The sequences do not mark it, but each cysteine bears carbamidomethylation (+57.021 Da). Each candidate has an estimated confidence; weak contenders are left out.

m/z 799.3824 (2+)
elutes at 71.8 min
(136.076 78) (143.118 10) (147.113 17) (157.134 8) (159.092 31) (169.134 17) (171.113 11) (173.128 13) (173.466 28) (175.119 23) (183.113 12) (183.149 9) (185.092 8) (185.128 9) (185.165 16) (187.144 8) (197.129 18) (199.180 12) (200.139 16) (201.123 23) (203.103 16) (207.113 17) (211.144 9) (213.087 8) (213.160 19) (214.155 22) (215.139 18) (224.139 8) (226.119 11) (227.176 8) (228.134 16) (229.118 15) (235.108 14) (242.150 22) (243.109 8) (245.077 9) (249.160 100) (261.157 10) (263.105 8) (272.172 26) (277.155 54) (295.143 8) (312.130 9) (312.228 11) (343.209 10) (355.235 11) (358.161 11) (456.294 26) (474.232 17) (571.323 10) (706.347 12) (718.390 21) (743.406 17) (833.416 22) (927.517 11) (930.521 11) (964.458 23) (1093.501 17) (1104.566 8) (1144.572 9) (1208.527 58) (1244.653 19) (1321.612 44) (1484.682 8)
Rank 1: IYIDEMDFDLAPR
Confidence: 0.99
Modifications: none
Calculated mass: 1596.7494 Da
Mass error: +0.5 ppm
Backbone bonds with an ion: 12 of 12
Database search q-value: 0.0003
Fragment ions: 249.160 a2, 136.076 immonium Y, 1208.527 y10, 277.155 b2, 1321.612 y11, 272.172 y2, 456.294 y4, 964.458 y8, 201.123 internal-ID-CO, 175.119 y1, 833.416 y7, 718.390 y6, 1093.501 y9, 229.118 internal-ID, 235.108 internal-DF-CO, 358.161 internal-IDE, 571.323 y5, 343.209 y3, 245.077 internal-DE, 185.128 internal-LA, 157.134 internal-LA-CO, 1484.682 y12, 263.105 internal-DF

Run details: Sample details: organism: mouse gut microbiome with Escherichia coli spike-in; material: feces peptides spiked with E. coli peptides; treatment: 13C-labeled E. coli peptide spike-in; dose: 2 atom% 13C. Peptides were produced with trypsin as the protease. Fragmentation by HCD; spectra measured on Orbitrap Fusion.